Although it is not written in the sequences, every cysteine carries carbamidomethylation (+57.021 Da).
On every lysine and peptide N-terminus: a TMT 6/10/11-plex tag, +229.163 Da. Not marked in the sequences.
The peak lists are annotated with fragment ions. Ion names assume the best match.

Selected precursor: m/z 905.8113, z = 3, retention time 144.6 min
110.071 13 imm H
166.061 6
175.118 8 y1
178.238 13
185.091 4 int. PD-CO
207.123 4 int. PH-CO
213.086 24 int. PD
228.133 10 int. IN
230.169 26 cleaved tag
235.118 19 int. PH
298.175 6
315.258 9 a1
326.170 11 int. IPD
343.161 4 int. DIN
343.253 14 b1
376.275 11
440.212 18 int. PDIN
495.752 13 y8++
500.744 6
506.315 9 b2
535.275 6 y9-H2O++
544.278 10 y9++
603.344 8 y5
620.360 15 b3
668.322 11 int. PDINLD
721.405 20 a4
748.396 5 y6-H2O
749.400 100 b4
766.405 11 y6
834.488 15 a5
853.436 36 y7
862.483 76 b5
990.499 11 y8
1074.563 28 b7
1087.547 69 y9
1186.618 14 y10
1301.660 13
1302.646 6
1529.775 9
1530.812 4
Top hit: IYNEIPDINLDVPHSYSVLER
Confidence: high, 99%
Could also be: none
Modified residues: only the fixed ones
Precursor error: +0.1 ppm
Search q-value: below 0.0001
Protein match: Programmed cell death protein 4 (PDCD4, A0ABI7W1L7)
Protein's organism: Felis catus
Order not shown by the fragments: P6-D7, I8-D11, S17-E20

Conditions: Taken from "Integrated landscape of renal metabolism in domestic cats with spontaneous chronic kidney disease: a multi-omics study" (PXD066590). The biological material was derived from Felis catus. Sample details: material: kidney cortex. Digestion of the proteins employed trypsin. Acquisition was done on Orbitrap Fusion Lumos.